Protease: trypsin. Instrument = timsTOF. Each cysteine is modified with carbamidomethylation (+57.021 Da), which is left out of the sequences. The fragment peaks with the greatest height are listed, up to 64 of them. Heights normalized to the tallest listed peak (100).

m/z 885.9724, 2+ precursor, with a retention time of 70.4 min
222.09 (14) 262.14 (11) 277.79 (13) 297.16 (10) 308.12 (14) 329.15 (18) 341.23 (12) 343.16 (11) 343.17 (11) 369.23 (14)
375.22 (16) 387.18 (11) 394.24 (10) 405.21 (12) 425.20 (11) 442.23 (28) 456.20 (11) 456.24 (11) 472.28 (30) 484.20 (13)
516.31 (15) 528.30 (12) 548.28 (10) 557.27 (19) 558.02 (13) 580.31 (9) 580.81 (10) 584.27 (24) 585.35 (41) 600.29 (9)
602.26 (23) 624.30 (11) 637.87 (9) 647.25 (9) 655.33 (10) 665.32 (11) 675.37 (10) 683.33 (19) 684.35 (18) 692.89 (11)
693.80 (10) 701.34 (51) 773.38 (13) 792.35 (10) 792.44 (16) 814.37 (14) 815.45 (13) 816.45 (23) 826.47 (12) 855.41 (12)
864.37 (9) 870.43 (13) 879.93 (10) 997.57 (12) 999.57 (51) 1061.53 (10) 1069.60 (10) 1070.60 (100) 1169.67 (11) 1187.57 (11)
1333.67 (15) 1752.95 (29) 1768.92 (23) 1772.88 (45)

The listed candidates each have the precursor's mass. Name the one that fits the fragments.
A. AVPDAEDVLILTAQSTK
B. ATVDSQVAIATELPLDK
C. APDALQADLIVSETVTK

Result: B, ATVDSQVAIATELPLDK. b and y ions matched in the spectrum: 0 for A, 11 for B and 0 for C.

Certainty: 0.99
Identified fragments: y2 at 262.14, y3 at 375.22, b4 at 387.18, b5-H2O at 456.20, y4 at 472.28, b6-H2O at 584.27, y5 at 585.35, b7-H2O at 683.33, y13^2 at 692.89, b7 at 701.34, y7 at 815.45, y9 at 999.57, y10 at 1070.60, y11 at 1169.67